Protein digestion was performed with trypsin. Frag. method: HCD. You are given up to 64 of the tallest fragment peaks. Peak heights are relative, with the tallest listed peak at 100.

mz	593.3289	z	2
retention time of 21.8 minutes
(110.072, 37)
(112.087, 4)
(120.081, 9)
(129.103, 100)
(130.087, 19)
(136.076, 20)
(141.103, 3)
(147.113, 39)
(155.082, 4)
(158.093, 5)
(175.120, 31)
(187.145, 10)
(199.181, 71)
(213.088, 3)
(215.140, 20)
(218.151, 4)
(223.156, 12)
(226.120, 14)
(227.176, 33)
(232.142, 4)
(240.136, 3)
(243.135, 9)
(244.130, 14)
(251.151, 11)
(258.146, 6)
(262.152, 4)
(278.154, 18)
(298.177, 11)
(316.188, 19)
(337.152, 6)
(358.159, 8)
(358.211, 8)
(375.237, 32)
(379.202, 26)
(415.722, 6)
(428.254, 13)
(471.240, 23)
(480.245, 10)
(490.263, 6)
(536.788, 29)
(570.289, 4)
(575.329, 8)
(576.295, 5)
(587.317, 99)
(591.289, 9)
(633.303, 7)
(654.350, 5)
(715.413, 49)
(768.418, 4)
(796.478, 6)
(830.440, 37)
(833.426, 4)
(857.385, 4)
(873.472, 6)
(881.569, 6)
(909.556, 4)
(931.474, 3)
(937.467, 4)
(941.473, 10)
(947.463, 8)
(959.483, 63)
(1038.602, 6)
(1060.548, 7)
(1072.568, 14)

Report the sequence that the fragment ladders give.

With m/z 593.3289 and charge 2+, the precursor has a neutral mass of 1184.643 Da.

y ladder (C-terminus first), start = water + proton (19.018):
y1 175.120: +156.102 = R
y2 262.152: +87.032 = S
y3 375.237: +113.085 = L/I
y4 490.263: +115.026 = D
y5 587.317: +97.054 = P
y6 715.413: +128.096 = K
y7 830.440: +115.027 = D
y8 959.483: +129.043 = E
y9 1072.568: +113.085 = L/I
How far from the last y ion to MH+? 113.08 = L/I

The assignment is ILEDKPDLSR, and calculation gives its mass as 1184.640 Da. Caveat: nothing in these steps tells L from I.

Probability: 99%
Labelled peaks: imm. R-NH3 (112.09), y1-NH3 (158.09), y1 (175.12), a2 (199.18), internal PD (213.09), internal LE-CO (215.14), b2 (227.18), internal LE (243.14), internal DK (244.13), y2 (262.15), internal LED (358.16), y6^2 (358.21), y3 (375.24), y7^2 (415.72), y8^2 (480.25), y4 (490.26), y9^2 (536.79), y5-NH3 (570.29), y5 (587.32), y6 (715.41), y7 (830.44), y8-H2O (941.47), y8 (959.48), y9 (1072.57)